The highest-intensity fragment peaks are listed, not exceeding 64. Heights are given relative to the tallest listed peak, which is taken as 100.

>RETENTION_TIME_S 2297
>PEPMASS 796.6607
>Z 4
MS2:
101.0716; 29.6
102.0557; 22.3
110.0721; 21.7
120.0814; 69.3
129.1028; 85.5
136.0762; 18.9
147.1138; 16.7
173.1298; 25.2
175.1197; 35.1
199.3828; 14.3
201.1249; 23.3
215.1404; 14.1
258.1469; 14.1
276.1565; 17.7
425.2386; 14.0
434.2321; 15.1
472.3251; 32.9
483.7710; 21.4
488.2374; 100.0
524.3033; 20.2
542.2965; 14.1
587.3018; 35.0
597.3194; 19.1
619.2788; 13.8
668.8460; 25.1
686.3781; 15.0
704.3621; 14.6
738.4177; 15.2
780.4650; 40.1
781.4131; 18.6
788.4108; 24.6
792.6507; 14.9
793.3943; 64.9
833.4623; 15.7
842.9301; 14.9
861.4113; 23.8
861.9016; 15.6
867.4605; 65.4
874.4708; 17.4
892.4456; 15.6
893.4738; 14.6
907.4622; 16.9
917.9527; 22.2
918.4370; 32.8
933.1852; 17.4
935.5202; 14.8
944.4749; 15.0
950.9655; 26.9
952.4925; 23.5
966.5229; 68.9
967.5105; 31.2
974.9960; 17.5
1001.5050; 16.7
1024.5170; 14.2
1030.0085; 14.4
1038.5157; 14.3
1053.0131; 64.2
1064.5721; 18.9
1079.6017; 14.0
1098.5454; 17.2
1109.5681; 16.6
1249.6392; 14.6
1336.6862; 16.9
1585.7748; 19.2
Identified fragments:
101.0716 → immonium Q
102.0557 → immonium E
110.0721 → immonium H
120.0814 → immonium F
129.1028 → y1-H2O
147.1138 → y1
258.1469 → y2-H2O
276.1565 → y2
425.2386 → PVEV internal
434.2321 → b9++
483.7710 → b10++
488.2374 → y4
542.2965 → b6
587.3018 → y5
686.3781 → y6
738.4177 → b8
793.3943 → y14++
842.9301 → y15++
867.4605 → b9
907.4622 → y16++
950.9655 → y17++
952.4925 → b19++
966.5229 → b10
1024.5170 → y18++
1030.0085 → b21-NH3++
1038.5157 → b21++
1053.0131 → y19++
1079.6017 → b11
1109.5681 → y20++
1249.6392 → b24++
1585.7748 → y14
Match: KAGPSTPVEVLGFSEVPHAGDQFFVVPDEK [high, 99%]
Mods: none
Formula: C146H219N35O45
Mass error: +6.7 ppm
Share of listed intensity explained: 59%
Stretches of unproven order: K1-T6, P7-V8, P17-A19, G20-D21, Q22-F24, P27-D28

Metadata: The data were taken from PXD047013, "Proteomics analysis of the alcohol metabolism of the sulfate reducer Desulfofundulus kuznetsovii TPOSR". Source species: Desulfofundulus sp. TPOSR. Experimental condition: strain: TPOSR (DSM 110707); genome: GCF_011393055.1; material: cells; treatment: lactate (20 mM) as electron donor; time: mid-exponential phase. The enzyme used for digestion was trypsin. Spectra from Orbitrap Exploris 480, fragmentation method HCD.